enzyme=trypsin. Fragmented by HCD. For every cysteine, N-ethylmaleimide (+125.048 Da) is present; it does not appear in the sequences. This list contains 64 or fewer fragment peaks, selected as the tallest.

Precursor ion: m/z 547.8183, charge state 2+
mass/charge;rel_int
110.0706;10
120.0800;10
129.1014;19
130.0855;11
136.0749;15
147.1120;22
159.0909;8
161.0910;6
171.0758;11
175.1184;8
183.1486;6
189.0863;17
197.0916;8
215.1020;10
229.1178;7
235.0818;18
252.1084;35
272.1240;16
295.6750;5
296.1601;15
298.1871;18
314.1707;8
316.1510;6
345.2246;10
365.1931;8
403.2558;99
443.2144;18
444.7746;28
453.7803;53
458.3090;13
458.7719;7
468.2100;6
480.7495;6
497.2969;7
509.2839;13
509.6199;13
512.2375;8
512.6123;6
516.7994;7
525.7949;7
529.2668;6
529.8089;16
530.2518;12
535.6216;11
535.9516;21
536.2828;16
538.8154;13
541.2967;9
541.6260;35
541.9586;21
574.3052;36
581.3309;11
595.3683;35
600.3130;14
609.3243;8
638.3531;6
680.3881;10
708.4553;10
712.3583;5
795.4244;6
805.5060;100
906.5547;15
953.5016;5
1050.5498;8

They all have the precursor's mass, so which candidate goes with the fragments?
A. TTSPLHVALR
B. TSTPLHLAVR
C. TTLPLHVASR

TSTPLHLAVR, listed as B. Tally of matched b and y ions: 8 for A, 12 for B and 2 for C.

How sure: 0.99
Assigned peaks: 175.1184 (y1), 345.2246 (y3), 458.3090 (y4), 595.3683 (y5), 298.1871 (y5 2+), 708.4553 (y6), 805.5060 (y7), 403.2558 (y7 2+), 906.5547 (y8), 453.7803 (y8 2+), 497.2969 (y9 2+), 189.0863 (b2), 444.7746 (y8-H2O 2+), 171.0758 (b2-H2O), 272.1240 (b3-H2O), 161.0910 (a2), 538.8154 (prec-H2O 2+), 110.0706 (imm(H))
Looks chimeric with: NHIKPPGTDVGTYLK, charge 3, m/z 547.30; its peaks: 147.1120 (y1), 252.1084 (b2), 365.1931 (b3), 581.3309 (y5), 795.4244 (y7), 953.5016 (y9), 1050.5498 (y10)